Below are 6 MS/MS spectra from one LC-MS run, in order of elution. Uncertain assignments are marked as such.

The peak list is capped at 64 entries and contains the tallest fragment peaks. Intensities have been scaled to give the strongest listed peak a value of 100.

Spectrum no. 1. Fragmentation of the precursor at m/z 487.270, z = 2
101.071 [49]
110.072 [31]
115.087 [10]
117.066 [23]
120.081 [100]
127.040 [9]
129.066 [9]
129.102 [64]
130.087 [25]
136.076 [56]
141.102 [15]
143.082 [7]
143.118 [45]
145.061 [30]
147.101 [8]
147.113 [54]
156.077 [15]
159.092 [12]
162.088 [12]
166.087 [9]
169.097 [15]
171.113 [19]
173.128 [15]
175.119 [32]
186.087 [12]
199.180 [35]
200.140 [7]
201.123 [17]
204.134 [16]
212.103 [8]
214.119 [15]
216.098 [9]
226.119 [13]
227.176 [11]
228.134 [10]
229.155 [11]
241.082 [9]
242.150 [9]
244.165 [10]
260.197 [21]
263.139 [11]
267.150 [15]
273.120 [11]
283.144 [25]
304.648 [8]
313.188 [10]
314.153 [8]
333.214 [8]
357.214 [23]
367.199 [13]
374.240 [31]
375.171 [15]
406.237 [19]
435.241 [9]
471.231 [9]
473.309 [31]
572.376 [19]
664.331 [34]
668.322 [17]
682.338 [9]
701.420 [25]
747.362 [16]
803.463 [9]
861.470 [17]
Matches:
* LLNTNVDGK (30%)
Annotated peaks:
101.071 [49] = unknown
110.072 [31] = unknown
115.087 [10] = unknown
117.066 [23] = unknown
120.081 [100] = unknown
127.040 [9] = unknown
129.066 [9] = unknown
129.102 [64] = y1-H2O
130.087 [25] = y1-NH3
136.076 [56] = unknown
141.102 [15] = unknown
143.082 [7] = unknown
143.118 [45] = unknown
145.061 [30] = unknown
147.101 [8] = unknown
147.113 [54] = y1
156.077 [15] = unknown
159.092 [12] = unknown
162.088 [12] = unknown
166.087 [9] = unknown
169.097 [15] = unknown
171.113 [19] = unknown
173.128 [15] = unknown
175.119 [32] = unknown
186.087 [12] = unknown
199.180 [35] = a2
200.140 [7] = unknown
201.123 [17] = unknown
204.134 [16] = y2
212.103 [8] = unknown
214.119 [15] = unknown
216.098 [9] = unknown
226.119 [13] = unknown
227.176 [11] = b2
228.134 [10] = unknown
229.155 [11] = unknown
241.082 [9] = unknown
242.150 [9] = unknown
244.165 [10] = unknown
260.197 [21] = unknown
263.139 [11] = unknown
267.150 [15] = unknown
273.120 [11] = unknown
283.144 [25] = unknown
304.648 [8] = unknown
313.188 [10] = unknown
314.153 [8] = unknown
333.214 [8] = unknown
357.214 [23] = unknown
367.199 [13] = unknown
374.240 [31] = unknown
375.171 [15] = unknown
406.237 [19] = unknown
435.241 [9] = unknown
471.231 [9] = unknown
473.309 [31] = unknown
572.376 [19] = unknown
664.331 [34] = unknown
668.322 [17] = unknown
682.338 [9] = unknown
701.420 [25] = unknown
747.362 [16] = y7
803.463 [9] = unknown
861.470 [17] = unknown

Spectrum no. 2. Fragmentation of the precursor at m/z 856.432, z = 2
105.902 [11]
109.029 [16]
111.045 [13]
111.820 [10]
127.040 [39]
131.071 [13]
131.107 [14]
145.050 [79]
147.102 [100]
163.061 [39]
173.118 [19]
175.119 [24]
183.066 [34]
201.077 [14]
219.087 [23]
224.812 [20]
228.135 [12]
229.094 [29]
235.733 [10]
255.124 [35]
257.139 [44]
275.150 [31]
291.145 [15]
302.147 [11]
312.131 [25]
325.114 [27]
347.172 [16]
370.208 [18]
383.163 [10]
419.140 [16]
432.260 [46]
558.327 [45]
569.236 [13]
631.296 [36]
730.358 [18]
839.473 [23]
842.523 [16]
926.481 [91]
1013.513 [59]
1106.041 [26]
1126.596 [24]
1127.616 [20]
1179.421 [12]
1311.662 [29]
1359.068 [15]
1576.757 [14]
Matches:
* NNTAGQLSPVVGGGGGGGGR (90%)
Formula: C68H114N26O26; Theoretical neutral mass: 1710.8398 Da; From protein: Uncharacterized protein (CHLRE_01g020650v5, A0A2K3E639); Stretches of unproven order: T3-A4, G5-Q6, P9-V10
Annotated peaks:
105.902 [11] = unknown
109.029 [16] = unknown
111.045 [13] = unknown
111.820 [10] = unknown
127.040 [39] = unknown
131.071 [13] = unknown
131.107 [14] = unknown
145.050 [79] = unknown
147.102 [100] = unknown
163.061 [39] = unknown
173.118 [19] = unknown
175.119 [24] = y1
183.066 [34] = unknown
201.077 [14] = unknown
219.087 [23] = unknown
224.812 [20] = unknown
228.135 [12] = unknown
229.094 [29] = b2
235.733 [10] = unknown
255.124 [35] = unknown
257.139 [44] = unknown
275.150 [31] = unknown
291.145 [15] = unknown
302.147 [11] = a3
312.131 [25] = b3-H2O
325.114 [27] = unknown
347.172 [16] = unknown
370.208 [18] = int(AGQL)
383.163 [10] = b4-H2O
419.140 [16] = unknown
432.260 [46] = unknown
558.327 [45] = unknown
569.236 [13] = b6-NH3
631.296 [36] = y9
730.358 [18] = y10
839.473 [23] = unknown
842.523 [16] = unknown
926.481 [91] = y12
1013.513 [59] = y13
1106.041 [26] = unknown
1126.596 [24] = y14
1127.616 [20] = unknown
1179.421 [12] = unknown
1311.662 [29] = y16
1359.068 [15] = unknown
1576.757 [14] = unknown

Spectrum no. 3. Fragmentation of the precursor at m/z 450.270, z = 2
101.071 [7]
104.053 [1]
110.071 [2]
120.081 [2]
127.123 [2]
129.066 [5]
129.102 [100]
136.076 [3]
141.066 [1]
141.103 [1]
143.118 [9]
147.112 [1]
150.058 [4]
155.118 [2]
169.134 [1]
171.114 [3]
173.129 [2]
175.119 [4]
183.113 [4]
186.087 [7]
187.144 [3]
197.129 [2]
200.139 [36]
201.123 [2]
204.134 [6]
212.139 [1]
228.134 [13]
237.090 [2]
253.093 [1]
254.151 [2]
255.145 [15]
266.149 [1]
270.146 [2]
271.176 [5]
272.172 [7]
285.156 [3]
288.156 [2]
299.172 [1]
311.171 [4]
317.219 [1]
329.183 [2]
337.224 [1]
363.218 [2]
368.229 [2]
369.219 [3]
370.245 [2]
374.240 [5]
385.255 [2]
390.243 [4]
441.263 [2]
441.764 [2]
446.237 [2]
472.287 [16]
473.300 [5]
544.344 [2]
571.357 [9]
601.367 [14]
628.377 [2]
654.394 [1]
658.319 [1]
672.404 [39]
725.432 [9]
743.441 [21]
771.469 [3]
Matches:
* GAGLGAVGLGK (90%)
Formula: C39H70N12O12; Theoretical neutral mass: 898.5236 Da; Stretches of unproven order: G1-A2, A6-V7
Annotated peaks:
101.071 [7] = a2
104.053 [1] = unknown
110.071 [2] = unknown
120.081 [2] = unknown
127.123 [2] = unknown
129.066 [5] = b2
129.102 [100] = y1-H2O
136.076 [3] = unknown
141.066 [1] = unknown
141.103 [1] = unknown
143.118 [9] = unknown
147.112 [1] = y1
150.058 [4] = unknown
155.118 [2] = unknown
169.134 [1] = unknown
171.114 [3] = unknown
173.129 [2] = unknown
175.119 [4] = unknown
183.113 [4] = unknown
186.087 [7] = b3
187.144 [3] = unknown
197.129 [2] = unknown
200.139 [36] = unknown
201.123 [2] = unknown
204.134 [6] = y2
212.139 [1] = unknown
228.134 [13] = unknown
237.090 [2] = unknown
253.093 [1] = unknown
254.151 [2] = unknown
255.145 [15] = unknown
266.149 [1] = unknown
270.146 [2] = unknown
271.176 [5] = a4
272.172 [7] = unknown
285.156 [3] = unknown
288.156 [2] = unknown
299.172 [1] = b4
311.171 [4] = unknown
317.219 [1] = y3
329.183 [2] = unknown
337.224 [1] = unknown
363.218 [2] = unknown
368.229 [2] = unknown
369.219 [3] = unknown
370.245 [2] = unknown
374.240 [5] = y4
385.255 [2] = unknown
390.243 [4] = unknown
441.263 [2] = prec-H2O++
441.764 [2] = prec-H2O++ isotope
446.237 [2] = unknown
472.287 [16] = unknown
473.300 [5] = unknown
544.344 [2] = y6
571.357 [9] = unknown
601.367 [14] = y7
628.377 [2] = unknown
654.394 [1] = unknown
658.319 [1] = unknown
672.404 [39] = unknown
725.432 [9] = unknown
743.441 [21] = unknown
771.469 [3] = y9

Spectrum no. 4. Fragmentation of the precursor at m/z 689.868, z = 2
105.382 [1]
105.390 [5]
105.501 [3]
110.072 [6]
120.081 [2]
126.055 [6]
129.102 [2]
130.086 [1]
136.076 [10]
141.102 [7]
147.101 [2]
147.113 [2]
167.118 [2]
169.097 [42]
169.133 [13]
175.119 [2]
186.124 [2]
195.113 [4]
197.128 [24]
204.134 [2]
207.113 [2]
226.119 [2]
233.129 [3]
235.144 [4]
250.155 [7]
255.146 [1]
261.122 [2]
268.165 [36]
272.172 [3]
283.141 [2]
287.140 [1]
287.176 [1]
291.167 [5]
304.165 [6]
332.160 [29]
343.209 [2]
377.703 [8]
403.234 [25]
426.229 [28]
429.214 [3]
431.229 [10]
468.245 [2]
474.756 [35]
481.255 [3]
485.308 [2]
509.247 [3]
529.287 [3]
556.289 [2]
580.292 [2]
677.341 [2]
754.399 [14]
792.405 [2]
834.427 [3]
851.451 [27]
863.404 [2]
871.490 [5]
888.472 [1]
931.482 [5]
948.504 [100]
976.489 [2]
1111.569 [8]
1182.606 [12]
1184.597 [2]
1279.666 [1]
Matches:
* VPAYPPPQWAPR (90%)
Formula: C67H95N17O15; Theoretical neutral mass: 1377.7194 Da; Stretches of unproven order: P7-Q8
Annotated peaks:
105.382 [1] = unknown
105.390 [5] = unknown
105.501 [3] = unknown
110.072 [6] = unknown
120.081 [2] = unknown
126.055 [6] = unknown
129.102 [2] = unknown
130.086 [1] = unknown
136.076 [10] = imm(Y)
141.102 [7] = int(PA-CO)
147.101 [2] = unknown
147.113 [2] = unknown
167.118 [2] = int(PP-CO)
169.097 [42] = int(PA)
169.133 [13] = a2
175.119 [2] = y1
186.124 [2] = unknown
195.113 [4] = int(PP)
197.128 [24] = b2
204.134 [2] = unknown
207.113 [2] = unknown
226.119 [2] = int(PQ)
233.129 [3] = int(YP-CO)
235.144 [4] = unknown
250.155 [7] = b3-H2O
255.146 [1] = y2-NH3
261.122 [2] = int(YP)
268.165 [36] = b3
272.172 [3] = y2
283.141 [2] = unknown
287.140 [1] = unknown
287.176 [1] = unknown
291.167 [5] = unknown
304.165 [6] = unknown
332.160 [29] = int(PAY)
343.209 [2] = y3
377.703 [8] = y6++
403.234 [25] = a4
426.229 [28] = y7++
429.214 [3] = int(PAYP)
431.229 [10] = b4
468.245 [2] = unknown
474.756 [35] = y8++
481.255 [3] = unknown
485.308 [2] = unknown
509.247 [3] = int(PPQW)
529.287 [3] = y4
556.289 [2] = y9++
580.292 [2] = int(PPQWA)
677.341 [2] = int(PPPQWA)
754.399 [14] = y6
792.405 [2] = unknown
834.427 [3] = y7-NH3
851.451 [27] = y7
863.404 [2] = unknown
871.490 [5] = unknown
888.472 [1] = unknown
931.482 [5] = y8-NH3
948.504 [100] = y8
976.489 [2] = unknown
1111.569 [8] = y9
1182.606 [12] = y10
1184.597 [2] = unknown
1279.666 [1] = y11

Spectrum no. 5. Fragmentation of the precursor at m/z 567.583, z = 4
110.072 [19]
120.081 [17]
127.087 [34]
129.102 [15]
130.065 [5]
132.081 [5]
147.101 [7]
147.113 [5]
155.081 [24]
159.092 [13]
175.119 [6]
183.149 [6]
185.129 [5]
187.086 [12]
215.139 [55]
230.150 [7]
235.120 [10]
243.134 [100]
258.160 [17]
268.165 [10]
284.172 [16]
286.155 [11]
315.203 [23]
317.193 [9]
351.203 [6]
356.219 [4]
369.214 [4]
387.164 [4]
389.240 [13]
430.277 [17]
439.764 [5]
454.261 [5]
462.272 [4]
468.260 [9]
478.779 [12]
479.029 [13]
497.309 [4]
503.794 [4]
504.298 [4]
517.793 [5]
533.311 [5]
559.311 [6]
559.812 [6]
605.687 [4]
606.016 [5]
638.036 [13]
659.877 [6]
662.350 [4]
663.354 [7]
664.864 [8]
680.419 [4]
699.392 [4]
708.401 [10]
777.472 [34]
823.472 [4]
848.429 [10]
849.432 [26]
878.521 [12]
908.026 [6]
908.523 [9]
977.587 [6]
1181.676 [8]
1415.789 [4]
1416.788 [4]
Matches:
* IEIPGLTKPHGFVTPLHLAAR (99%)
Formula: C106H171N29O26; Theoretical neutral mass: 2266.2950 Da; From protein: Flagellar associated protein (CHLRE_14g614850v5, A0A2K3CXH6); Stretches of unproven order: I1-E2, G5-K8, G11-F12
Annotated peaks:
110.072 [19] = imm(H)
120.081 [17] = imm(F)
127.087 [34] = int(PG-CO)
129.102 [15] = unknown
130.065 [5] = unknown
132.081 [5] = unknown
147.101 [7] = unknown
147.113 [5] = unknown
155.081 [24] = int(PG)
159.092 [13] = unknown
175.119 [6] = y1
183.149 [6] = unknown
185.129 [5] = int(LA)
187.086 [12] = unknown
215.139 [55] = a2
230.150 [7] = int(TK)
235.120 [10] = int(PH)
243.134 [100] = b2
258.160 [17] = unknown
268.165 [10] = int(IPG)
284.172 [16] = y5++
286.155 [11] = unknown
315.203 [23] = unknown
317.193 [9] = y3
351.203 [6] = unknown
356.219 [4] = b3
369.214 [4] = int(PGLT)
387.164 [4] = unknown
389.240 [13] = y7++
430.277 [17] = y4
439.764 [5] = y8++
454.261 [5] = unknown
462.272 [4] = unknown
468.260 [9] = unknown
478.779 [12] = y18++++
479.029 [13] = y18++++ isotope
497.309 [4] = int(PGLTK)
503.794 [4] = unknown
504.298 [4] = unknown
517.793 [5] = unknown
533.311 [5] = unknown
559.311 [6] = unknown
559.812 [6] = unknown
605.687 [4] = y17+++
606.016 [5] = y17+++ isotope
638.036 [13] = y18+++
659.877 [6] = y12++
662.350 [4] = unknown
663.354 [7] = unknown
664.864 [8] = unknown
680.419 [4] = y6
699.392 [4] = y13-H2O++
708.401 [10] = y13++
777.472 [34] = y7
823.472 [4] = unknown
848.429 [10] = unknown
849.432 [26] = unknown
878.521 [12] = y8
908.026 [6] = y17++
908.523 [9] = y17++ isotope
977.587 [6] = y9
1181.676 [8] = y11
1415.789 [4] = y13
1416.788 [4] = y13 isotope

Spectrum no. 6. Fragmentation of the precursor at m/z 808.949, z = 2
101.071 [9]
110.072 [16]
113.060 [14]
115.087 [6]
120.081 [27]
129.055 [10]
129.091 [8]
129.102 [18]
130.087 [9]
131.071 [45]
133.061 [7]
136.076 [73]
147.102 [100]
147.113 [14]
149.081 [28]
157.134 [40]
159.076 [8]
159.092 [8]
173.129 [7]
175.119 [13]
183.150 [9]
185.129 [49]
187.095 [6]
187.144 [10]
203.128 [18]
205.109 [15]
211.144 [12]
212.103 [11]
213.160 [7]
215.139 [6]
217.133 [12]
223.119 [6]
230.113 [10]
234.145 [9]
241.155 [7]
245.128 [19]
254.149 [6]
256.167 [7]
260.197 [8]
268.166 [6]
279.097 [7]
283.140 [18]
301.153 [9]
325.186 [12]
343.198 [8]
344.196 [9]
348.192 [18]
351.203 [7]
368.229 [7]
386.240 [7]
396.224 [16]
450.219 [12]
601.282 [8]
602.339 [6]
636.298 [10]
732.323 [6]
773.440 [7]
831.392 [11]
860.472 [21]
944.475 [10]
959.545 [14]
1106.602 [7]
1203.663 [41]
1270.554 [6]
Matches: unknown

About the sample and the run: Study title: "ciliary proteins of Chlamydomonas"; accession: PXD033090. The origin of the sample is Chlamydomonas reinhardtii. The study asks how different transition zone proteins control the protein composition of cilia in Chlamydomonas reinhardtii. Cilia were isolated from wild type and three transition zone mutants (tctn1, cep290, nphp4) and profiled by label-free proteomics. Sample conditions: strain: 21gr (CC-1690, mt+); genotype: wild type; material: cilia. The proteins were cleaved with trypsin. Acquired on Q Exactive HF with HCD.